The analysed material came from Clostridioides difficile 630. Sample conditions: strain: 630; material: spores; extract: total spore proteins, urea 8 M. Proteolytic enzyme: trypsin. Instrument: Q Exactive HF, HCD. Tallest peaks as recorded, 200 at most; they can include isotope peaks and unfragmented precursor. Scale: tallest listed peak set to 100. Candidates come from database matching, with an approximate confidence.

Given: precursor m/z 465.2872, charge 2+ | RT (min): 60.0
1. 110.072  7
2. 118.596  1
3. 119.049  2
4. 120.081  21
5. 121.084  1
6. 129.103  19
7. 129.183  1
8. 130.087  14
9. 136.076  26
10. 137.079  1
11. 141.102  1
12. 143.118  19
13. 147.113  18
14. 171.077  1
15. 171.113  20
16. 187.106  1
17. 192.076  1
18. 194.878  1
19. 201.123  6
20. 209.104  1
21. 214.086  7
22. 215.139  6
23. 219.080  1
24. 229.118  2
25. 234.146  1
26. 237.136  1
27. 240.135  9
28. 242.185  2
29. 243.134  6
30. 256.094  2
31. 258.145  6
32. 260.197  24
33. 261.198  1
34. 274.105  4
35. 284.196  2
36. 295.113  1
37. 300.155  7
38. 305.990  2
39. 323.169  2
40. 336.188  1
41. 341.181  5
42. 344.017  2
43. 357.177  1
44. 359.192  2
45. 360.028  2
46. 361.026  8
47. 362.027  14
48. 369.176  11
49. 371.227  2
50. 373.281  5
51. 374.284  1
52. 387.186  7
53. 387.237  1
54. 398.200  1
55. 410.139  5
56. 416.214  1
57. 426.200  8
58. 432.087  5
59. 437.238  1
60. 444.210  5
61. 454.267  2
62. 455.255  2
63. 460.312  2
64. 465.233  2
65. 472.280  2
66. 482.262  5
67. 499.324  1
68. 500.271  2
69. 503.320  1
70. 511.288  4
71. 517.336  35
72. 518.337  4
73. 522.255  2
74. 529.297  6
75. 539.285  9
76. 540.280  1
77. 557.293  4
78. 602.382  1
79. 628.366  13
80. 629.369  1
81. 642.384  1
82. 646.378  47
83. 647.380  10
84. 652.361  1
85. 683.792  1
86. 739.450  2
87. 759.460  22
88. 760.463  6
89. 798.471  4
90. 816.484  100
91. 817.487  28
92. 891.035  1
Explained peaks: y1 +K 147.113 | y2 +L 260.197 | y3 +I 373.281 | y4 +S 460.312 | y5 +G 517.336 | y6 +E 646.378 | y7 +I 759.460 | y8 +G 816.484 | b2 +IG 171.113 | b3 +I 284.196 | b6 +EGS 557.293 | y1-H2O 129.103 | y1-NH3 130.087 | y2-H2O 242.185 | y5-H2O 499.324 | y6-H2O 628.366 | y7-H2O++ 371.227 | y8-H2O 798.471 | b6-H2O 539.285 | b7-H2O 652.361 | a2 143.118 | a6 529.297 | internal-SI 201.123 | internal-IE-CO 215.139 | internal-GSI-H2O 240.135 | internal-IE 243.134 | internal-EGS-H2O 256.094 | internal-GSI 258.145 | internal-EGS 274.105 | internal-GIE 300.155 | internal-GIEG 357.177 | internal-IEGS 387.186 | y2 iso1 261.198 | y3 iso1 374.284 | y5 iso1 518.337 | y6-H2O iso1 629.369 | y6 iso1 647.380 | y7 iso1 760.463 | y8 iso1 817.487
What it could be: {"IGIEGSILK": 0.99}
Formula: C42H76N10O13; Explained intensity: 72%; Bond coverage: 8 of 8; Protein match: Acetate kinase (ackA, Q18B36); Species: Clostridioides difficile; Measured neutral mass: 928.560 Da; Order not fixed by the main ion series: none